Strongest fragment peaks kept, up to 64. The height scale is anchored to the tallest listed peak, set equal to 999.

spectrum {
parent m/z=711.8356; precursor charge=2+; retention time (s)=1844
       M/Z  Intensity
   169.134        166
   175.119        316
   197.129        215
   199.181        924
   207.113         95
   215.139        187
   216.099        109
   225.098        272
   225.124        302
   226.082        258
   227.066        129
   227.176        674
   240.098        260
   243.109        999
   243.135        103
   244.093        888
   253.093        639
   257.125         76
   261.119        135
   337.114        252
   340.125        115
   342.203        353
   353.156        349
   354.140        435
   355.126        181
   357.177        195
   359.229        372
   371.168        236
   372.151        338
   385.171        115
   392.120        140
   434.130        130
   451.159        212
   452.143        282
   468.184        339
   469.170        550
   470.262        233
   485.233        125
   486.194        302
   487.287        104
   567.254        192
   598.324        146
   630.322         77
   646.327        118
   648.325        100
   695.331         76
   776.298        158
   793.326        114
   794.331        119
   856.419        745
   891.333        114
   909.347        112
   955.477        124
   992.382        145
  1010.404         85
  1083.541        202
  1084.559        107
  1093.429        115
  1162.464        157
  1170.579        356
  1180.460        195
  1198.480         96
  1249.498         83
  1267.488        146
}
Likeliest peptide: DHSGAVPEGTEPAR, 0.90
Theoretical neutral mass: 1421.6535 Da; Precursor error: +2.2 ppm; Matched intensity: 25%; Bonds covered: 6 of 13; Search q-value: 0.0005
Explained peaks: y1 = 175.119; int(SGA) = 216.099; a2 = 225.098; b2 = 253.093; b3 = 340.125; int(HSGA) = 353.156; int(PEGT) = 385.171; b5 = 468.184; b6 = 567.254; y6 = 630.322; y8 = 856.419; y9 = 955.477; y11 = 1083.541; y12 = 1170.579

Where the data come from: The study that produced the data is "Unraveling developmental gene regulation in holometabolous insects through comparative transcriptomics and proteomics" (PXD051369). The sample material stems from Bombyx mori. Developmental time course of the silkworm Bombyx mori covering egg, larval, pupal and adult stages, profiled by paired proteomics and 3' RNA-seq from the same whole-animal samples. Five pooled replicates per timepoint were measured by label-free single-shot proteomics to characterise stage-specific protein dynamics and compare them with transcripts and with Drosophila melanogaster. Conditions of this sample: material: whole animal; time: egg, freshly laid (white); stage: egg. Protease for the digest: trypsin. The spectra come from Orbitrap Exploris 480, and fragmentation was by HCD.